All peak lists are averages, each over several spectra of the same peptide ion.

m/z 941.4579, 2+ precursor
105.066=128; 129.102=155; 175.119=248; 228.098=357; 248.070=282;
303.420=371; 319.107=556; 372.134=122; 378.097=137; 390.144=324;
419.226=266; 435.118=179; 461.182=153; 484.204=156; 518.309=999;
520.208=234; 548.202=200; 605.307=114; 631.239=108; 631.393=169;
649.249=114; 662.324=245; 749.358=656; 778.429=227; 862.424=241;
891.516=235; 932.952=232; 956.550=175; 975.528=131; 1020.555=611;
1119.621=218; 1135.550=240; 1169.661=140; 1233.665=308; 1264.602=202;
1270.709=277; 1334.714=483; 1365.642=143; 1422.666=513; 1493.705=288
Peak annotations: 175.119 y1 | 518.309 y4 | 631.393 y5 | 778.429 y6 | 891.516 y7 | 1020.555 y8 | 1119.621 y9 | 1233.665 y10 | 1334.714 y11 | 378.097 b3 | 435.118 b4 | 548.202 b5 | 649.249 b6 | 956.550 y8-CH4SO | 1169.661 y10-CH4SO | 1270.709 y11-CH4SO | 484.204 b5-CH4SO | 631.239 b6-H2O | 520.208 a5 | 932.952 prec-NH3^2
Top hit: N[Deamidated]DM[Oxidation]GLTNVEIM[Oxidation]IPFVR [0.99]
Mods: deamidation on N1, oxidation on M3 and oxidation on M11
Formula: C81H132N20O27S2
Intensity explained: 50%

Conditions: Organism: Escherichia coli. The fragmentation method was HCD.